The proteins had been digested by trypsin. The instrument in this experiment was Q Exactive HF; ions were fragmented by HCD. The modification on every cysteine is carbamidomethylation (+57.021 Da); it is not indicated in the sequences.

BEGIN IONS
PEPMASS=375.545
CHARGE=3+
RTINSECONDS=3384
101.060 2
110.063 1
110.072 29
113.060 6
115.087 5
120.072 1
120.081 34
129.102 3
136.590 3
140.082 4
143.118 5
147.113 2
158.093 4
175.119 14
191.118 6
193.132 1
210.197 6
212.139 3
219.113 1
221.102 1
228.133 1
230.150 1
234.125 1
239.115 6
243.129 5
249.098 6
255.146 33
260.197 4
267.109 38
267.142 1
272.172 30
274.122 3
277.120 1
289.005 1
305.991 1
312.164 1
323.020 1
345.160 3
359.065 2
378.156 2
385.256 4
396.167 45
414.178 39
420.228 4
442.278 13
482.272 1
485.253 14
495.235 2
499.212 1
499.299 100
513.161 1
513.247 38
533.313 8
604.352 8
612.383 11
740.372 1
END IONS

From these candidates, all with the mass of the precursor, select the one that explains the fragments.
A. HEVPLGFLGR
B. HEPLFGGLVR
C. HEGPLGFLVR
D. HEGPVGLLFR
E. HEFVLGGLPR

E, which is HEFVLGGLPR.

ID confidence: 0.99
Fragment annotation:
y1	175.119
y2	272.172
y2^2	136.590
y3	385.256
y3^2	193.132
y4	442.278
y5	499.299
y6	612.383
b2	267.109
b3	414.178
b4	513.247
b7	740.372
y1-NH3	158.093
y2-NH3	255.146
y5-NH3	482.272
b2-H2O	249.098
b3-H2O	396.167
b4-H2O	495.235
a2	239.115
a4	485.253
int LGG	228.133
int EF	277.120
Imm-H	110.072
Imm-F	120.081